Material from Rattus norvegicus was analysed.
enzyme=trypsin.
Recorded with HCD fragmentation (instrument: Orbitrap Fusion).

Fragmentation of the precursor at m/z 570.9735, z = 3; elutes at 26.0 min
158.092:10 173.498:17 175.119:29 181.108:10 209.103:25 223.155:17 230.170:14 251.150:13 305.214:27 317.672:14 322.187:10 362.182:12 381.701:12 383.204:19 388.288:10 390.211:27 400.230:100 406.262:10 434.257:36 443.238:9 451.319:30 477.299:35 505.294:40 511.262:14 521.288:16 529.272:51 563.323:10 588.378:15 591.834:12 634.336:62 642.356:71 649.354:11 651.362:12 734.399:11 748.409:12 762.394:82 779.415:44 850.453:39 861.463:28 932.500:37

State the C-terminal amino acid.
R, arginine.

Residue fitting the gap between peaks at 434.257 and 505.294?
Observed difference: 71.037. Matching residue: alanine (A). Residue mass: 71.037.

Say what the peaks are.
175.119	y1
400.230	y4
529.272	y5
642.356	y6
779.415	y7
390.211	y7++
850.453	y8
434.257	b1
505.294	b2
634.336	b3
762.394	b4
861.463	b5
932.500	b6
158.092	y1-NH3
383.204	y4-NH3
511.262	y5-H2O
381.701	y7-NH3++
406.262	a1
477.299	a2
734.399	a4
181.108	int(AH-CO)
209.103	int(AH)
223.155	int(HI-CO)
251.150	int(HI)
322.187	int(AHI)
305.214	tag ion

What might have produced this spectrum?
(+304.21)-EAEQVAHIEPAGR [99%]

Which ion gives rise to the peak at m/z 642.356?
The peak at m/z 642.356 comes from y6, that is, the last 6 residues (IEPAGR), charge 1+.